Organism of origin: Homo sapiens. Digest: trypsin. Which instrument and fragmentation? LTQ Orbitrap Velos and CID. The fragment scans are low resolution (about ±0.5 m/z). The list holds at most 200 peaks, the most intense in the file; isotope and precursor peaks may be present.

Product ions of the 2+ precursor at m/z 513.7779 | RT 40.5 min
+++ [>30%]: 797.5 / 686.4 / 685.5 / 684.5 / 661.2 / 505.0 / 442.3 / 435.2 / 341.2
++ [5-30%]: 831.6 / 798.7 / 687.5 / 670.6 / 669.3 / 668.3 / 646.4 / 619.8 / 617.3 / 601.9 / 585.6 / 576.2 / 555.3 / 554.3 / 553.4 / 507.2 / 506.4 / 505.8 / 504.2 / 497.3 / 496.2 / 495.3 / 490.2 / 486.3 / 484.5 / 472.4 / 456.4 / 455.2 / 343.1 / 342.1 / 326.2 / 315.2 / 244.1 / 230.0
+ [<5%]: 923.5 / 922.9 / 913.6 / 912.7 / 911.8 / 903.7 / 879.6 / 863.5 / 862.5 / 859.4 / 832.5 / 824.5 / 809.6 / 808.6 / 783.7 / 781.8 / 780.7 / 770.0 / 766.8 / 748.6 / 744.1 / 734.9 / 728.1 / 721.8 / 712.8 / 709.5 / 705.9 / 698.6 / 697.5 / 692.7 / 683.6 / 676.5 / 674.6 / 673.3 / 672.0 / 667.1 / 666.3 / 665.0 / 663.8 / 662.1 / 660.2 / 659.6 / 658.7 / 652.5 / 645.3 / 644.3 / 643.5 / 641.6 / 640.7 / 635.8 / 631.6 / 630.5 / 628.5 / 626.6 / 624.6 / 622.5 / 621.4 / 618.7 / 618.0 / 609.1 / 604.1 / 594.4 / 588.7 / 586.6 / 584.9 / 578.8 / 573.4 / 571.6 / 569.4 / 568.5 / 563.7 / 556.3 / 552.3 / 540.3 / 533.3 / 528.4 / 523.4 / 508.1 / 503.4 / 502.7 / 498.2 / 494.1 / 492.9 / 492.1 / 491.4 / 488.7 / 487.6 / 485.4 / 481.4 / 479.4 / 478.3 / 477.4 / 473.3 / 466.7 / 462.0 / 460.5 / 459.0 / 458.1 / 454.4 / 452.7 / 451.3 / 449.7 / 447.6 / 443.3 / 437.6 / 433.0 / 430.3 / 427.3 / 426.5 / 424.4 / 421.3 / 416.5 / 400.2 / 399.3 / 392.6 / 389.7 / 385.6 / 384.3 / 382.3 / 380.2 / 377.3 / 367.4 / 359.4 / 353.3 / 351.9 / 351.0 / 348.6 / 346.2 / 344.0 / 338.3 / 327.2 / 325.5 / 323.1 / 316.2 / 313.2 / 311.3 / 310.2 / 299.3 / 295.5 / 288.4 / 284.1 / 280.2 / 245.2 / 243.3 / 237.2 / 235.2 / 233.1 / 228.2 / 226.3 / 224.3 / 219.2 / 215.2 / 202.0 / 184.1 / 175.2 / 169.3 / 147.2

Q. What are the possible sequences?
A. NDIELTPPK, probability 0.99

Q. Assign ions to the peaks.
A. 147.2 -> y1, 230.0 -> b2, 315.2 -> a3, 326.2 -> b3-17, 341.2 -> y3, 343.1 -> b3, 442.3 -> y4, 443.3 -> y4 isotope, 455.2 -> b4-17, 472.4 -> b4, 473.3 -> b4 isotope, 505.0 -> parent-18^2+, 555.3 -> y5, 556.3 -> y5 isotope, 668.3 -> b6-18, 684.5 -> y6, 685.5 -> y6 isotope, 686.4 -> b6, 687.5 -> b6 isotope, 797.5 -> y7, 798.7 -> y7 isotope

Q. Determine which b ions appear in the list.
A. b2, b3, b4 and b6.

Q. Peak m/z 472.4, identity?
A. The signal at m/z 472.4 corresponds to b4, namely the first 4 residues (NDIE), charge 1+.

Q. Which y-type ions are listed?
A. y1, y3, y4, y5, y6 and y7.